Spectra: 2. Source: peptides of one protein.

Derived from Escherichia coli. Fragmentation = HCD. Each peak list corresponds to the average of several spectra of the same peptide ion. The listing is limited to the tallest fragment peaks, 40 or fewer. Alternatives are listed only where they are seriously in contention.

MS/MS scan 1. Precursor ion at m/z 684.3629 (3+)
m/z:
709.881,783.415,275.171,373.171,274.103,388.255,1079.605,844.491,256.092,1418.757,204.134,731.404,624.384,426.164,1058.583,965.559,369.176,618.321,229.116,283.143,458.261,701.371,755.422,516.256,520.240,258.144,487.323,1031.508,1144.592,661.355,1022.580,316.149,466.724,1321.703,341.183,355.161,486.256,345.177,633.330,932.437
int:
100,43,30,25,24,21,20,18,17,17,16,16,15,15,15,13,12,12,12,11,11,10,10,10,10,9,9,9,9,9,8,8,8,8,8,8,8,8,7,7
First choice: LN(deam)SAVFPGGQGGPLMHVIAGK
Confidence in the match: 99%
Fragment annotation: 204.13 y2+, 229.12 b2+, 256.09 internal N(deam)SA-H2O, 258.14 y3-NH3+, 274.10 internal N(deam)SA, 275.17 y3+, 316.15 b3+, 369.18 b4-H2O+, 373.17 internal N(deam)SAV, 388.26 y4+, 458.26 a5+, 486.26 b5+, 487.32 y5+, 624.38 y6+, 633.33 b6+, 661.36 y14++, 701.37 y15-NH3++, 709.88 y15++, 755.42 y7+, 783.42 y16++, 965.56 y9+, 1022.58 y10+, 1079.61 y11+, 1321.70 y14+, 1418.76 y15+

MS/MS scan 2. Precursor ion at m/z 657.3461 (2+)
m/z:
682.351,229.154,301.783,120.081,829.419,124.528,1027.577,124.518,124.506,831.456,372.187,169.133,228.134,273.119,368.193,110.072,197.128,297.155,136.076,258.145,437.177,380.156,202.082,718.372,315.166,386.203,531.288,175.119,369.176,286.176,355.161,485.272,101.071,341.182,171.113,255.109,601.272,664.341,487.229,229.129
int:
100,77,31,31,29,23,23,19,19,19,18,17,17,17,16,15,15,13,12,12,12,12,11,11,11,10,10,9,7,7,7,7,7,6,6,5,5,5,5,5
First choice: LNSAVFPGGQGGPL
Confidence in the match: 99%
Fragment annotation: 101.07 imm. Q, 120.08 imm. F, 171.11 internal AV, 202.08 internal NS, 228.13 b2+, 229.15 y2+, 255.11 internal NSA-H2O, 258.15 internal SAV, 273.12 internal NSA, 286.18 y3+, 297.16 b3-H2O+, 315.17 b3+, 368.19 b4-H2O+, 369.18 b4-NH3+, 372.19 internal NSAV, 386.20 b4+, 485.27 b5+, 682.35 y8+, 829.42 y9+

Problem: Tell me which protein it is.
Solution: Serine hydroxymethyltransferase (glyA, P0A825).

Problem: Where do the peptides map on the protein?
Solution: LNSAVFPGGQGGPL (252-265), LNSAVFPGGQGGPLMHVIAGK (252-272).

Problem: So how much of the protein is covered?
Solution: 5% of the protein: 21 of 417 residues.